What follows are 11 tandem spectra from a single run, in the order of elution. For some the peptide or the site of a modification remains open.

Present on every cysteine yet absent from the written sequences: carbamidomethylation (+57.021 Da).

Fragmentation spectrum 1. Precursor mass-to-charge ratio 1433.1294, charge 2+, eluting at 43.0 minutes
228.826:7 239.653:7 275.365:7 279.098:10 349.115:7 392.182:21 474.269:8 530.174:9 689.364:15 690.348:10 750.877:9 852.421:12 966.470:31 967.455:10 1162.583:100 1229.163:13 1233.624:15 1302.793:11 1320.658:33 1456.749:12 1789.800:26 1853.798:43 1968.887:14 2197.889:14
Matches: {"LYDYLNDN(+0.98)PECM(+15.99)SAPVNYTNDIAR": "possible", "LYDYLN(+0.98)DNPECM(+15.99)SAPVNYTNDIAR": "unlikely", "LYDYLNDNPECM(+15.99)SAPVNYTNDIAR via the M+1 peak": "unlikely"}
A deamidated peptide is hard to tell from a heavier isotope of the unmodified one.
From protein: Butyryl-CoA:acetate CoA-transferase (ANACAC_01149, B0MC58)
Protein's organism: Anaerostipes caccae
Identified fragments under the best match: y10 1162.583; y16 1853.798; y12 1320.658; y8 966.470; b3 392.182; y6 689.364; y11 1233.624; y19 2197.889; y7 852.421; internal YD 279.098; y4 474.269

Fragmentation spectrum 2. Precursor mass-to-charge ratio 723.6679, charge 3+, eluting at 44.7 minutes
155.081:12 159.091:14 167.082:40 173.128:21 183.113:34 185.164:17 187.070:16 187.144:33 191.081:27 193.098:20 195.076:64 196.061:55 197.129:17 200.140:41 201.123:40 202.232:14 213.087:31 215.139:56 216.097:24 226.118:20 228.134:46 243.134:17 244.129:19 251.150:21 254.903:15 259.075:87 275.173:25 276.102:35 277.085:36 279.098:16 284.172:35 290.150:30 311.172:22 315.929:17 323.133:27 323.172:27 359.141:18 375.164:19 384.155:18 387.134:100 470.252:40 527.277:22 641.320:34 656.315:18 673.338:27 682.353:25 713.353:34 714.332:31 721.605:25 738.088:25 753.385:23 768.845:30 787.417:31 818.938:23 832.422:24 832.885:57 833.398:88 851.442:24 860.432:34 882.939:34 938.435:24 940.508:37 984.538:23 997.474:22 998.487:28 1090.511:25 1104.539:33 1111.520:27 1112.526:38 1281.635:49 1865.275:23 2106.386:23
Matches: {"EM(+15.99)QVGYYGLNHFGWWHK via the M+1 peak": "confident"}
Chemical formula: C103H134N26O25S
Calculated monoisotopic mass: 2166.9734 Da
Bond coverage: 9 of 16
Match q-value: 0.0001
From protein: Maltose-6'-phosphate glucosidase MalH (malH, B0MHY0)
Protein's organism: Anaerostipes caccae
Identified fragments: b3-H2O 387.134; b2-H2O 259.075; y13 2+ 832.885; y10 1281.635; y3 470.252; y8 13C 1112.526; b2 277.085; y2 284.172; y10 2+ 641.320; y6 860.432; y5 713.353; y11-NH3 2+ 714.332; b2-CH4SO 213.087; y8 1111.520; y7 997.474; internal GYY 384.155; imm W 159.091

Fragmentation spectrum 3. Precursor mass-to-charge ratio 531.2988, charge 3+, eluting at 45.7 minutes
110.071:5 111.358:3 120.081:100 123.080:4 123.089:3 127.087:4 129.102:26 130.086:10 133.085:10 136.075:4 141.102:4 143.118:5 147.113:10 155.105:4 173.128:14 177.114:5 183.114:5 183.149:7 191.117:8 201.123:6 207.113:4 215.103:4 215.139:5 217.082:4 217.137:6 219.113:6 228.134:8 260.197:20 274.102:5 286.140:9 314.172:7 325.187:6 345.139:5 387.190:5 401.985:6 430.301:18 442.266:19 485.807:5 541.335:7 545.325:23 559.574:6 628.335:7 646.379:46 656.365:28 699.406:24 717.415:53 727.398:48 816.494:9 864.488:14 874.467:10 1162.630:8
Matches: {"KVDVVDAFATDGLLK via the M+1 peak": "confident"}
Chemical formula: C72H119N17O23
Calculated monoisotopic mass: 1589.8665 Da
Bond coverage: 10 of 14
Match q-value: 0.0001
From protein: ABC transporter, substrate-binding protein, QAT family (ANACAC_03812, B0MJK0)
Protein's organism: Anaerostipes caccae
Identified fragments: imm F 120.081; y7 717.415; b7 727.398; y6 646.379; b6 656.365; y1-H2O 129.102; y7-H2O 699.406; y5 545.325; y2 260.197; b4 442.266; y4 430.301; y8 864.488; y1 147.113; b8 874.467; y1-NH3 130.086; internal VDA 286.140; internal AF-CO 191.117; b5 541.335; internal VDV 314.172; internal AF 219.113; b3-H2O 325.187; internal TDG 274.102; internal ATDG 345.139; internal TDGL 387.190; internal TD 217.082; internal VD 215.103

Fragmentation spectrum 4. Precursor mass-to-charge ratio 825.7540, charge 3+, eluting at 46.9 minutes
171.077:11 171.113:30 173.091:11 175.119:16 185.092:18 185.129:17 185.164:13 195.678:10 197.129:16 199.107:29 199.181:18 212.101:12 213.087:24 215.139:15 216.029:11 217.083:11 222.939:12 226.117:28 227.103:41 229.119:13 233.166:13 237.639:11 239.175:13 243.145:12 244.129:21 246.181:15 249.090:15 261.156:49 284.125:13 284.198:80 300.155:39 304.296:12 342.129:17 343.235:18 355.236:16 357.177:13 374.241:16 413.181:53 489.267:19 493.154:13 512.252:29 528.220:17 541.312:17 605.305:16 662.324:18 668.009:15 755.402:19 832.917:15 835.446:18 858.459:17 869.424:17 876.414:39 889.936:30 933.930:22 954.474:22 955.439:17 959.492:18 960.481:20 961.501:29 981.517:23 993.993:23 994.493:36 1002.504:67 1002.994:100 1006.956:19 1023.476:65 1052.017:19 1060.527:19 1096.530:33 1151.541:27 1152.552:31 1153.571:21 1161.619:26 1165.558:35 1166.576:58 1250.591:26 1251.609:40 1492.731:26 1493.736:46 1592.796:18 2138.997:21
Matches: {"GLIADPEWVN(+0.98)KVQFGNTDDINK via the M+1 peak": "probable", "GLIADPEWVNKVQFGNTDDINK via the M+2 peak": "unlikely"}
A deamidated peptide is hard to tell from a heavier isotope of the unmodified one.
Chemical formula: C110H168N28O37
Calculated monoisotopic mass: 2473.2125 Da
Bond coverage: 16 of 21
From protein: Pyridine nucleotide-disulfide oxidoreductase (ANACAC_01731, B0MDT8)
Protein's organism: Anaerostipes caccae
Identified fragments under the best match: y17 2+ 1002.994; b3 284.198; y9 1023.476; internal PEW 413.181; y2 261.156; y13 1493.736; internal IAD 300.155; y8 876.414; y17-NH3 2+ 994.493; b10 1096.530; y20 2+ 1152.552; y15 2+ 889.936; b2 171.113; internal PEWV 512.252; y10 1151.541; y11 1250.591; y17-H2O 2+ 993.993; b9 981.517; y16 2+ 954.474; y2-NH3 244.129; y4 489.267; y14 1592.796; internal DPE 342.129; y3 374.241; b4 355.236; internal ADP 284.125; y2-H2O 243.145

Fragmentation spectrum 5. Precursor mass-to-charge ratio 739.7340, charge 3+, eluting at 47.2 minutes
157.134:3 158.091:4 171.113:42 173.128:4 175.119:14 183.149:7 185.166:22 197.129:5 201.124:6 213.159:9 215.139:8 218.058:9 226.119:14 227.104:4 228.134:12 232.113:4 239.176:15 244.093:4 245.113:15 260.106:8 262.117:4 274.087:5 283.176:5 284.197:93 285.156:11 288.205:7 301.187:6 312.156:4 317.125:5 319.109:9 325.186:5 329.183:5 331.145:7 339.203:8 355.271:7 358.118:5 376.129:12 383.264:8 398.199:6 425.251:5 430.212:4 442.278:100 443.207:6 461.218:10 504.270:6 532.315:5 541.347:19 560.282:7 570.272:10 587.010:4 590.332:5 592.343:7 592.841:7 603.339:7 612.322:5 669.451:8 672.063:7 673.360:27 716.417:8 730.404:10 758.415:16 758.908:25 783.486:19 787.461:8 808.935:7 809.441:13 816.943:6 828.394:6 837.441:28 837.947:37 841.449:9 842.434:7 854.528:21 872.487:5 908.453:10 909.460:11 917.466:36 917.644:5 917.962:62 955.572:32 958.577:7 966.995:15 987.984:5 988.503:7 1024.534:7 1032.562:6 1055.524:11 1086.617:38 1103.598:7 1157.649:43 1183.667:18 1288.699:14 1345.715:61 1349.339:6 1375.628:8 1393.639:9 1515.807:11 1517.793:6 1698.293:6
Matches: {"GILVCGTGIGMAMTANKVPGIR via the M+1 peak": "confident"}
Chemical formula: C94H166N28O27S3
Calculated monoisotopic mass: 2215.1639 Da
Bond coverage: 18 of 21
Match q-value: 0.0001
From protein: Ribose-5-phosphate isomerase B (rpiB, B0MG79)
Protein's organism: Anaerostipes caccae
Identified fragments: y4 442.278; b3 284.197; y18 2+ 13C 917.962; y13 1345.715; y11 1157.649; b2 171.113; y10 1086.617; y17 2+ 13C 837.947; y18 2+ 917.466; y9 955.572; y17 2+ 837.441; y13 2+ 673.360; internal LV-CO 185.166; y8 854.528; y5 541.347; y7 783.486; y15 2+ 758.415; y19 2+ 966.995; y12 1288.699; y1 175.119; y16 2+ 13C 809.441; internal CGTG 376.129; internal GIG 228.134; y15 1515.807; y18-H2O 2+ 908.453; internal CGT 319.109; internal LV 213.159; internal CG 218.058; internal VC 260.106; b4 383.264; y6 669.451; y16 2+ 808.935; a4 355.271; y2 288.205; internal VP 197.129; internal GTGI 329.183; y4-NH3 425.251; internal LVCG 430.212; internal VC-CO 232.113; y1-NH3 158.091

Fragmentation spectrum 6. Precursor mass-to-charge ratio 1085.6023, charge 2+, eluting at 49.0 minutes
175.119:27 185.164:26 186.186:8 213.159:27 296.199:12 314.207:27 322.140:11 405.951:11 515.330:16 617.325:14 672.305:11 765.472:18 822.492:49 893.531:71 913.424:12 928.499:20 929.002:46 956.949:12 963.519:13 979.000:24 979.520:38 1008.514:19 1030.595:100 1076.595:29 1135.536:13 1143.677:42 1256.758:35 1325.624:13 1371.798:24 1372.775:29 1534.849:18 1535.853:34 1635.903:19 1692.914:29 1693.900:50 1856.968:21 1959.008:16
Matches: {"VITYGTYDLLHAGHINLLR via the M+1 peak": "confident"}
Chemical formula: C100H157N27O27
Calculated monoisotopic mass: 2168.1742 Da
Bond coverage: 14 of 18
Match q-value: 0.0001
From protein: Glycerol-3-phosphate cytidylyltransferase (tagD, B0M984)
Protein's organism: Anaerostipes caccae
Identified fragments: y9 1030.595; y8 893.531; y7 822.492; y16 2+ 13C 929.002; y10 1143.677; y11 1256.758; y13 13C 1535.853; y15 1692.914; parent-NH3 2+ 1076.595; b3 314.207; b2 213.159; y1 175.119; a2 185.164; y12 1371.798; y16 2+ 928.499; y14 1635.903; b9-H2O 1008.514; y13 1534.849; y6 765.472; y4 515.330; b6-H2O 617.325; b8 913.424; b3-H2O 296.199; internal TYG 322.140

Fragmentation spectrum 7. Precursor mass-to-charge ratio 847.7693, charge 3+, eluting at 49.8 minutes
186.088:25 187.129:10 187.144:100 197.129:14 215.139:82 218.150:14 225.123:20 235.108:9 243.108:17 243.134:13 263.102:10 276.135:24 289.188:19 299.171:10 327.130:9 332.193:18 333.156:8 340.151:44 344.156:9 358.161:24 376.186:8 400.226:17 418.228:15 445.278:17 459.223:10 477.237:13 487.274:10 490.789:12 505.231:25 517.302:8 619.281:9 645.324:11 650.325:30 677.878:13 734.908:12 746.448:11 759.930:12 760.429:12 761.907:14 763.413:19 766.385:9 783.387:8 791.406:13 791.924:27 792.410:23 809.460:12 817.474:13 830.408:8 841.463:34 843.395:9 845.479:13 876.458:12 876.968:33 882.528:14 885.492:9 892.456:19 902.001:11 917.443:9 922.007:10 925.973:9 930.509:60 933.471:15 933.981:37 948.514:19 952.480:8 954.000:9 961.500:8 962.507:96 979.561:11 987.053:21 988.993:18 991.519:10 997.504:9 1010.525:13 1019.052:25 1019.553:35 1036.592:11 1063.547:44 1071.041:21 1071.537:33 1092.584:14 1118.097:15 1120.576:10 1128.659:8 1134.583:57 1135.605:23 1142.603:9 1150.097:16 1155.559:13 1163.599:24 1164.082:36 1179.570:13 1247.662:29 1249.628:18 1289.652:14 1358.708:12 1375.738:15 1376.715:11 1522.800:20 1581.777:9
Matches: {"TIGQFQNTQFQLADMATKVEAAK via the M+1 peak": "confident"}
Chemical formula: C111H178N30O36S
Calculated monoisotopic mass: 2539.2741 Da
Bond coverage: 17 of 22
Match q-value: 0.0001
From protein: Acyl-CoA dehydrogenase, C-terminal domain protein (ANACAC_00253, B0M9N1)
Protein's organism: Anaerostipes caccae
Identified fragments: a2 187.144; b2 215.139; y9-H2O 930.509; y11 1134.583; y10 1063.547; y17 2+ 13C 933.981; y19 2+ 13C 1071.537; y12 1247.662; y21 2+ 1163.599; y19 2+ 1071.041; y14 1522.800; y9 948.514; y3 289.188; y18-NH3 2+ 988.993; b4 400.226; y4 418.228; y13 1375.738; y17 2+ 933.471; y2 218.150; y14 2+ 761.907; b2-H2O 197.129; y8 817.474; y16 2+ 876.458; y13-NH3 1358.708; y7 746.448; internal IGQ 299.171; internal QNT 344.156; y18 2+ 997.504; y5 517.302; internal GQF 333.156

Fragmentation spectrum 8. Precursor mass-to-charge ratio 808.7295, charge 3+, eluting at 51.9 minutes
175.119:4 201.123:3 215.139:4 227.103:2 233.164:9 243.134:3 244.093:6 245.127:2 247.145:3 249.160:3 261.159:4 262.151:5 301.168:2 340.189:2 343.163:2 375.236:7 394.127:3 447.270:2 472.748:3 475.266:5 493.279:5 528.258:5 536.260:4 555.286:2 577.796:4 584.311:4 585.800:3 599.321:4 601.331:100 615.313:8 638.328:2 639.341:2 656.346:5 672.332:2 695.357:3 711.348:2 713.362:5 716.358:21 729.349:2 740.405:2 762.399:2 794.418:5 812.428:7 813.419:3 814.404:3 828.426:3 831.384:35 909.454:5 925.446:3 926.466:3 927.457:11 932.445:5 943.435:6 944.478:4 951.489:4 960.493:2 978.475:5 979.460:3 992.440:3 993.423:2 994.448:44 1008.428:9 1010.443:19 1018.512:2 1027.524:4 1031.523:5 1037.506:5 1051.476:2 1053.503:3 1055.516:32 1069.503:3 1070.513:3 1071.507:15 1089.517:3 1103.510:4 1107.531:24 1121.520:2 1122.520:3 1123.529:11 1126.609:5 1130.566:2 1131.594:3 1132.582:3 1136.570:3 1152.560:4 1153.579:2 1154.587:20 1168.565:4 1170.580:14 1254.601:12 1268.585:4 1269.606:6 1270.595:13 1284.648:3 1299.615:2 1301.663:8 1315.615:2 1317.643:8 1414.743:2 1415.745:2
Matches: unidentified

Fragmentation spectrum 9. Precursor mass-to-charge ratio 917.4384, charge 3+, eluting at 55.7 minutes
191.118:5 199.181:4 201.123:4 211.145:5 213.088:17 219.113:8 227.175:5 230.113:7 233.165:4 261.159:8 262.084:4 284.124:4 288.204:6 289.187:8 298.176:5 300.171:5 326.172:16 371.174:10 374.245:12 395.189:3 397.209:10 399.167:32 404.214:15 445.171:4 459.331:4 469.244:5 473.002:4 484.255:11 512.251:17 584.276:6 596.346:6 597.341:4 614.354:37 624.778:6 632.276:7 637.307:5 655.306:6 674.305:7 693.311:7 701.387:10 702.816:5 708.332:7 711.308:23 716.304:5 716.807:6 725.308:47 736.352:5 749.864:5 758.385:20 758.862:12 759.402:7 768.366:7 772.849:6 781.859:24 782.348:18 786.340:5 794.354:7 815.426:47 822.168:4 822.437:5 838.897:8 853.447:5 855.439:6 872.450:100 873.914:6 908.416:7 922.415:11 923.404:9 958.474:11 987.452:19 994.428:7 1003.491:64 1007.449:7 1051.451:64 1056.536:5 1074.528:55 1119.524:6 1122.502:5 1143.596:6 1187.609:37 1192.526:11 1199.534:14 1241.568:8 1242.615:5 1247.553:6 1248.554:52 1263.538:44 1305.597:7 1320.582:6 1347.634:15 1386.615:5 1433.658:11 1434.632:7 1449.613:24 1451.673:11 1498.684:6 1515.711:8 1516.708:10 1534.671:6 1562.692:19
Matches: {"GAEVM(+15.99)RDFEPDWIIAMGGGSPIDAAK via the M+1 peak": "confident"}
Chemical formula: C120H185N31O39S2
Calculated monoisotopic mass: 2748.2887 Da
Bond coverage: 13 of 25
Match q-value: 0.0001
From protein: NADPH-dependent butanol dehydrogenase (adh, B0ME48)
Protein's organism: Anaerostipes caccae
Identified fragments: y10 872.450; y11 1003.491; b9 1051.451; y12 1074.528; b12 2+ 725.308; y9 815.426; b11 1263.538; y6 614.354; y13 1187.609; internal PDW 399.167; b12 1449.613; b13 2+ 781.859; b13 1562.692; b18-H2O 2+ 987.452; internal PD 213.088; internal PDWI 512.251; internal PID 326.172; y4 404.214; b11-CH4SO 1199.534; b8 922.415; y7 701.387; internal PIDA 397.209; y3 289.187; a3 230.113; b11 2+ 632.276; b12-NH3 2+ 716.807; y6-H2O 596.346; b15 2+ 873.914; b13-H2O 2+ 772.849; internal PI 211.145; b12-H2O 2+ 716.304; internal II 227.175; internal WI 300.171; internal SPI 298.176; internal II-CO 199.181; y2-NH3 201.123

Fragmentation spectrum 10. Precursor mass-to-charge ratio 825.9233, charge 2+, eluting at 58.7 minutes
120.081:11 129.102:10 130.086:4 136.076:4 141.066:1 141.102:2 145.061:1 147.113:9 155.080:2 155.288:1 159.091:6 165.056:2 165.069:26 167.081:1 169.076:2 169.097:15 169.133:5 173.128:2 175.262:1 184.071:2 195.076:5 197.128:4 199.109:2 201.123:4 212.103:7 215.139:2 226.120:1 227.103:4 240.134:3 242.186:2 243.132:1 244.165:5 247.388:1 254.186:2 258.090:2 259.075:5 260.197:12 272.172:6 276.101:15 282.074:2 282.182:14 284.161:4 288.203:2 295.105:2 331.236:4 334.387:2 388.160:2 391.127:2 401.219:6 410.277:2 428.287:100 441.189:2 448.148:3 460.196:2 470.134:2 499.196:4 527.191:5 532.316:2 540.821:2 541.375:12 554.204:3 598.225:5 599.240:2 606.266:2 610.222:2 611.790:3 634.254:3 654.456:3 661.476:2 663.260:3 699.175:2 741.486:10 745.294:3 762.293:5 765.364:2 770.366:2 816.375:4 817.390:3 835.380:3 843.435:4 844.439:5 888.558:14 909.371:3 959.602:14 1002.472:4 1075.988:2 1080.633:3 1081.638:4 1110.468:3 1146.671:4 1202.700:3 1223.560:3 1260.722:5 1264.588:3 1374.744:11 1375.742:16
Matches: {"M(+15.99)QAPSFCTALVPALK via the M+1 peak": "possible"}
Identified fragments: y4 428.287; y13 13C 1375.742; b2 276.101; internal PAL 282.182; y2 260.197; imm F 120.081; y13 1374.744; y1-H2O 129.102; y1 147.113; b2-CH4SO 212.103; b2-NH3 259.075; y3 331.236; y1-NH3 130.086; y4-H2O 410.277; b2-H2O 258.090; y2-H2O 242.186

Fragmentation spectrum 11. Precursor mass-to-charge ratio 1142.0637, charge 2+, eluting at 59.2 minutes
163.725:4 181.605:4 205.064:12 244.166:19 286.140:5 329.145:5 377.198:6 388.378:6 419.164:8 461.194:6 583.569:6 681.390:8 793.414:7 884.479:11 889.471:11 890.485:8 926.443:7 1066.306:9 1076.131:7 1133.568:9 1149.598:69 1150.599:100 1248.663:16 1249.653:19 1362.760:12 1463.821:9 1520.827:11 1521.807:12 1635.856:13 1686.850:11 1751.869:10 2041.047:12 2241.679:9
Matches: {"GM(+15.99)VDLDDGTLVPYPVIFEER via the M+2 peak": "probable"}
Chemical formula: C102H157N23O34S
Calculated monoisotopic mass: 2280.0984 Da
Bond coverage: 6 of 19
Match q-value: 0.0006
From protein: Glycerol-3-phosphate dehydrogenase (ANACAC_02734, B0MGL6)
Protein's organism: Anaerostipes caccae
Identified fragments: y9 13C 1150.599; y9 1149.598; y10 1248.663; b2 205.064; y7 889.471; b4 419.164; y11 2+ 681.390

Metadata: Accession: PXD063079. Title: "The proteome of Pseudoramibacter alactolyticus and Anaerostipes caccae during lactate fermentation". Species listed for the study: Anaerostipes caccae and Pseudoramibacter alactolyticus. Experimental condition: material: cells; time: mid-exponential phase. The protease used was trypsin. How were the spectra acquired? On Q Exactive, using HCD.